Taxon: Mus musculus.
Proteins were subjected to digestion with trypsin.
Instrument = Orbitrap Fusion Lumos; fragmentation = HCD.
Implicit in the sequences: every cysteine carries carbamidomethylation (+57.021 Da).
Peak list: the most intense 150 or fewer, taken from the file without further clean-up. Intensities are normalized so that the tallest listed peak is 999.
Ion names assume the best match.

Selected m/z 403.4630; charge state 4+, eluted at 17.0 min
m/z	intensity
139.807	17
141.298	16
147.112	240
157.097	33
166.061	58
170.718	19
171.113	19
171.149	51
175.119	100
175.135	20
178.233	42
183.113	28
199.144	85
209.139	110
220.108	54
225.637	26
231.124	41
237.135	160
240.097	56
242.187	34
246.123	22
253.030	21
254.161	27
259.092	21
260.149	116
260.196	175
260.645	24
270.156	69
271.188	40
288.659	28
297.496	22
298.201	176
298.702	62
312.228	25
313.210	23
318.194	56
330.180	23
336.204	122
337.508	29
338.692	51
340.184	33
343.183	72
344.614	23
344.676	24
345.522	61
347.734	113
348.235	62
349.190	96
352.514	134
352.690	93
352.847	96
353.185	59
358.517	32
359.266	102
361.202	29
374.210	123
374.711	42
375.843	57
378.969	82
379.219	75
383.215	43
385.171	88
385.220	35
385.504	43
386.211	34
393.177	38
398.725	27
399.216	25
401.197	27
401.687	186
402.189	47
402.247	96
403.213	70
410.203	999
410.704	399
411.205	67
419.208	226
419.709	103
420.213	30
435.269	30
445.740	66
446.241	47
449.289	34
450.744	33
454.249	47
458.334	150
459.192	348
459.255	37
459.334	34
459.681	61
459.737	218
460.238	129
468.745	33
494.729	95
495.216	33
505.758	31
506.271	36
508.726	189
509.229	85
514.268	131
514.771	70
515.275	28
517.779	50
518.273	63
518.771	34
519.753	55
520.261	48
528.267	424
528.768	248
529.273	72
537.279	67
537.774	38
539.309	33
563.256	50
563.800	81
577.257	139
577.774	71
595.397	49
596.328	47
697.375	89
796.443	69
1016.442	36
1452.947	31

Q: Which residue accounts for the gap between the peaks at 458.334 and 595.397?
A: Observed 137.063, residue mass 137.059, matched to histidine (H).

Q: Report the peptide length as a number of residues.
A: Its length is 13 residues.

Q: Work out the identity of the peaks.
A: y(1) (147.112), VV-CO internal (171.149), VV internal (199.144), VH-CO internal (209.139), b(3)++ (225.637), VH internal (237.135), y(2)-H2O (242.187), b(4)-H3PO4++ (260.149), y(2) (260.196), b(5)-H3PO4++ (288.659), y(5)++ (298.201), y(5)++ isotope (298.702), VVL internal (312.228), b(2) (313.210), VHV internal (336.204), y(6)++ (347.734), y(6)++ isotope (348.235), b(6)-H3PO4++ (352.690), y(3) (359.266), p-H3PO4++++ (378.969), p-H3PO4++++ isotope (379.219), b(9)+++ (385.171), b(9)+++ isotope (385.504), b(7)-H3PO4++ (410.203), b(7)-H3PO4++ isotope (410.704), b(7)-H3PO4++ 2nd isotope (411.205), VHVV internal (435.269), HVVL internal (449.289), y(4) (458.334), b(7)++ (459.192), y(4) isotope (459.334), b(8)-H3PO4++ (459.737), b(8)-H3PO4++ isotope (460.238), b(8)++ (508.726), b(8)++ isotope (509.229), b(9)-H3PO4++ (528.267), b(9)-H3PO4++ isotope (528.768), b(9)-H3PO4++ 2nd isotope (529.273), b(9)++ (577.257), y(5) (595.397), b(8) (1016.442)

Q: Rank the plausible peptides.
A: RRHS(ph)GQDVHVVLK (firm, 99%)
Likely co-fragmented peptide: GVQQVTGHGGLR (3+), giving b(2) (157.097), y(1) (175.119), y(4) (402.247), y(5) (539.309), y(6) (596.328), y(7) (697.375), y(8) (796.443)